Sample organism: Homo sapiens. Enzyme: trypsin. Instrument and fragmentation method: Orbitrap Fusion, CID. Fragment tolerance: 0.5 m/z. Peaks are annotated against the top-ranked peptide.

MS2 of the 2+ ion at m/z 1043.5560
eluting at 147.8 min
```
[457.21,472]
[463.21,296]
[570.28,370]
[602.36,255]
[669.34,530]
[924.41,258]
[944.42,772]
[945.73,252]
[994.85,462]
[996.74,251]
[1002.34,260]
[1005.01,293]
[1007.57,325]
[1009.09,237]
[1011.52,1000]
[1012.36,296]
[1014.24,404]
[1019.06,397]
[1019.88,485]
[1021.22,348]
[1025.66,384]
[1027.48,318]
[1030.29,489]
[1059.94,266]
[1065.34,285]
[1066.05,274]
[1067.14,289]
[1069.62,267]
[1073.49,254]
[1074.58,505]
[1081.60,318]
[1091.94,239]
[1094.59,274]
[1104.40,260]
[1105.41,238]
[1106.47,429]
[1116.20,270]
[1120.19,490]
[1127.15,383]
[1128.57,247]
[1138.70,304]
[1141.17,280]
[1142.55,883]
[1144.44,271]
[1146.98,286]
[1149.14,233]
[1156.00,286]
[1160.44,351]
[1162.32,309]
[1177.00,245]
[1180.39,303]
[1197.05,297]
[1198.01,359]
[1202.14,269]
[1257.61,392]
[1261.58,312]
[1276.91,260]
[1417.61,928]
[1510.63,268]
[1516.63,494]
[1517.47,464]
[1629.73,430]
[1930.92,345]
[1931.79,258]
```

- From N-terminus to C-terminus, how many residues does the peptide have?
  Its length is 15 residues.

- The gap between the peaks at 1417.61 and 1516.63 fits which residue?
  The residue matching the gap of 99.02 is valine (V), residue mass 99.07.

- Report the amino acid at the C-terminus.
  K, that is, lysine.

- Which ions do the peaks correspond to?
  463.21 y(2), 924.41 y(6), 1011.52 y(7), 1142.55 y(8), 1257.61 y(9), 1417.61 y(10), 1516.63 y(11), 1629.73 y(12), 457.21 b(3), 570.28 b(4), 669.34 b(5), 944.42 b(7), 1510.63 b(12), 1144.44 b(9)-H2O, 1012.36 y(7) iso1, 1517.47 y(11) iso1

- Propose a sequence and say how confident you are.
  [TMT6plex]-GAVLVC[Carbamidomethyl]DMSSNFLSK[TMT6plex] (prob. 99%)

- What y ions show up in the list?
  y2, y6, y7, y8, y9, y10, y11 and y12.

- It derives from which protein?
  Phosphoserine aminotransferase (PSAT1, Q9Y617), residues 170 to 184.

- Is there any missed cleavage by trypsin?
  No site was missed.